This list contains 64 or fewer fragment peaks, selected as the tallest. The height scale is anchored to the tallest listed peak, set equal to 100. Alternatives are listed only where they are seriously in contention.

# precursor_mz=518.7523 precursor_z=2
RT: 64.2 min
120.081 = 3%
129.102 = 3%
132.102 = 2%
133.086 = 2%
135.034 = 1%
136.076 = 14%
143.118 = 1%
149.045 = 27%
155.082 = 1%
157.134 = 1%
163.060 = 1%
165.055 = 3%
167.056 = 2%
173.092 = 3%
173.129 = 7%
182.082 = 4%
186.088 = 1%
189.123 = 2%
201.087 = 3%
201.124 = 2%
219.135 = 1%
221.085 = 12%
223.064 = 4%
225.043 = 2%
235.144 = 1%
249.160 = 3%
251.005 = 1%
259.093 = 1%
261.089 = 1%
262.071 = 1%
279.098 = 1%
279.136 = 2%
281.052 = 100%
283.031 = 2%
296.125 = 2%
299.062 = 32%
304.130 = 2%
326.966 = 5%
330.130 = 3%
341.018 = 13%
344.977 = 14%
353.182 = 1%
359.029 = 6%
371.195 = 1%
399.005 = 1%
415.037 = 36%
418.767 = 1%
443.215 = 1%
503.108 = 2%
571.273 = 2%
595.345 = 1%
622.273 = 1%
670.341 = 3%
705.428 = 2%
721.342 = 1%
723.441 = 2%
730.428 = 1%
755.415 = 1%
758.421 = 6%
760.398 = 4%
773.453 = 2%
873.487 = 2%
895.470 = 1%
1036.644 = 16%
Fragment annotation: 182.082 y1 +Y, 296.125 y2 +N, 201.087 b2 +AE, 330.130 b3 +E, 443.215 b4 +L, 571.273 b5 +Q, 670.341 b6 +V, 279.098 y2-NH3, 173.092 a2, 136.076 imm. Y
Ranking:
#1 AEELQVANY (90%)
Mods: none; Chemical formula: C45H69N11O17; Error: +2.7 ppm; Explained intensity: 9%; Bonds covered: 7 of 8; Precursor neutral mass: 1035.490 Da; Order taken from the database: A1-E2

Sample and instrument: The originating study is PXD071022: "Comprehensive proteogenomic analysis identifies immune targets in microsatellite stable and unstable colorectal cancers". The material is from Homo sapiens. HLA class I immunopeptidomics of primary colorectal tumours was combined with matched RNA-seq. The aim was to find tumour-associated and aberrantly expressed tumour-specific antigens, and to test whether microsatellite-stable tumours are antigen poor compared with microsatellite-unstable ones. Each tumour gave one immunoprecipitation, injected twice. Conditions of this sample: material: primary tumor tissue (colon); clinical group: colorectal signet ring cell carcinoma; extract: HLA class I peptides (W6/32 immunoprecipitation). A protease was not used on the sample before the peptides were measured. These spectra were measured on Orbitrap Ascend.